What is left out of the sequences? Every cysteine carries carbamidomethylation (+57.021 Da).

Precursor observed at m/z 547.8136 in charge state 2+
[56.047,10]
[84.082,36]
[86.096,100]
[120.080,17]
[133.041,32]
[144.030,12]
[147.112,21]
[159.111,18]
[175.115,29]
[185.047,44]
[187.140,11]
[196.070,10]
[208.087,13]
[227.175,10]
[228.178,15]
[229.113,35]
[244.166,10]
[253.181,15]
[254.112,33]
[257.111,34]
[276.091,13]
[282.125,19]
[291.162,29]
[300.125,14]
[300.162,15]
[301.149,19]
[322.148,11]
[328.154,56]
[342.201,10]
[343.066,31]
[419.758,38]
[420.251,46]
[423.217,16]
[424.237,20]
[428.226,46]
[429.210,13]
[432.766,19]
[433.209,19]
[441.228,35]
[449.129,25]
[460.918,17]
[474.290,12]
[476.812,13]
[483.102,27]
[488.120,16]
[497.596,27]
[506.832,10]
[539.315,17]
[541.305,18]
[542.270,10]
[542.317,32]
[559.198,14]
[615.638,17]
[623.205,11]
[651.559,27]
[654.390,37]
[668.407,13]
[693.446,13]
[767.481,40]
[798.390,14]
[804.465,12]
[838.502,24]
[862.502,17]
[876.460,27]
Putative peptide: (fo)-DLALIIHGSK (75%); or (fo)-DLAILIHGSK (10%)
Peak identities (best match): imm K-NH3 (84.082) | imm L/I (86.096) | b1 (144.030) | y1 (147.112) | a2 (229.113) | b2 (257.111) | y3 (291.162) | b3 (328.154) | y8++ (419.758) | b4-H2O (423.217) | y4 (428.226) | b4 (441.228) | y5 (541.305) | y6 (654.390) | y7 (767.481) | b7 (804.465) | y8 (838.502)

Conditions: The sample under study is from Morus alba. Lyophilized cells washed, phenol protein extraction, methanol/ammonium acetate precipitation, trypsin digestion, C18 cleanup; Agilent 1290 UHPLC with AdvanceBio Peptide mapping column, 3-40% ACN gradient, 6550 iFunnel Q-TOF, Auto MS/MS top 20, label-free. Sample details: material: suspension culture cells; extract: total protein, phenol extraction, tryptic digest; treatment: control (unelicited); time: 24 h. Enzymatic digestion was performed using trypsin. The measurements used 6550 iFunnel Q-TOF LC/MS as the mass spectrometer and CID for fragmentation.